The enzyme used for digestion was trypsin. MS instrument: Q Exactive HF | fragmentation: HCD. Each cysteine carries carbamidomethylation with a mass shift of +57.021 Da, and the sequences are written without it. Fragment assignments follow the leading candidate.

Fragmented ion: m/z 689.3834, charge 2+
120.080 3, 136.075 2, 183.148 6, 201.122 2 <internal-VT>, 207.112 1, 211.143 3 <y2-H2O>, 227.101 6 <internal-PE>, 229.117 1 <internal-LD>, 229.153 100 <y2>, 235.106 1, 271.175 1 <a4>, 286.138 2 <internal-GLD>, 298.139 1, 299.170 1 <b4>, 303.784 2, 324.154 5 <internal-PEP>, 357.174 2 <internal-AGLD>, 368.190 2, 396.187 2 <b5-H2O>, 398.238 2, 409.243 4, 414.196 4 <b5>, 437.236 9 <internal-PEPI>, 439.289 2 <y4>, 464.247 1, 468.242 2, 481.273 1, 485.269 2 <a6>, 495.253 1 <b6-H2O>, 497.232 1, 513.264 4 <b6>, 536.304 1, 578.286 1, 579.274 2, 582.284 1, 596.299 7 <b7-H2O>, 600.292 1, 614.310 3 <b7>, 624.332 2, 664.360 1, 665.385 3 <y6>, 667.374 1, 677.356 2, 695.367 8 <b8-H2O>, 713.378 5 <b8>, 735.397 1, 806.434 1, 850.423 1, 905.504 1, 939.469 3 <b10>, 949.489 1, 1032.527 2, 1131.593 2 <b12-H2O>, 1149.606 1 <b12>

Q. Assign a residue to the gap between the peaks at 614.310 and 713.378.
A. gap=99.068; residue=valine (V); residue mass=99.068

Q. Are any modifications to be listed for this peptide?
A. No modifications to list.

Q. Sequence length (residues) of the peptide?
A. A total of 14 residues.

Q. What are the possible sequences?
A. GAGLDVTVPEPIPL (prob. 0.99)

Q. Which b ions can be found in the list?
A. b4, b5, b6, b7, b8, b10 and b12.

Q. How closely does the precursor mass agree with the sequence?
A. Expected m/z 689.3848; deviation -2.1 ppm.

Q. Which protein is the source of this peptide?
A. Glyoxylate reductase/hydroxypyruvate reductase (LOC116287637, A0A6P8H3Z9, Actinia tenebrosa), residues 260 to 273.

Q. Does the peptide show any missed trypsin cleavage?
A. Zero.